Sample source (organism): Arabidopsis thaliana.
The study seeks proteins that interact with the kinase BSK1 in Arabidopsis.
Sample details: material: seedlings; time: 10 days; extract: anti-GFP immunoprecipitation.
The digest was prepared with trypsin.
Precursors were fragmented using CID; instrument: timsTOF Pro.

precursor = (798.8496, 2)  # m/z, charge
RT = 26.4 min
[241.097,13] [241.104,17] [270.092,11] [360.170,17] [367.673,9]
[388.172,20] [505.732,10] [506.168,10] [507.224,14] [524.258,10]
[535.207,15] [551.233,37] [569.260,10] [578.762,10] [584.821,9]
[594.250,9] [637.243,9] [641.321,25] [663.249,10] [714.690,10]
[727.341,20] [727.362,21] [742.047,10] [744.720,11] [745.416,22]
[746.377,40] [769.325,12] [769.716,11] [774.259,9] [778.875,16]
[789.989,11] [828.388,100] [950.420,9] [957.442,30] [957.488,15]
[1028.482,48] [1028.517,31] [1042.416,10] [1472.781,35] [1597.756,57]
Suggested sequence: GNSFYAETSSYSQR (0.90)
Molecular formula: C68H97N19O26
Error: -0.4 ppm
Share of listed intensity explained: 36%
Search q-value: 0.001
Observed mass: 1595.685 Da
Termini: one end was not made by the enzyme
Stretches of unproven order: G1-Y5, S9-R14
Assigned peaks: 241.097: b3-H2O | 388.172: b4-H2O | 505.732: y9-H2O 2+ | 551.233: b5-H2O | 727.341: y6 | 769.325: b7 | 828.388: y7 | 957.442: y8 | 1028.482: y9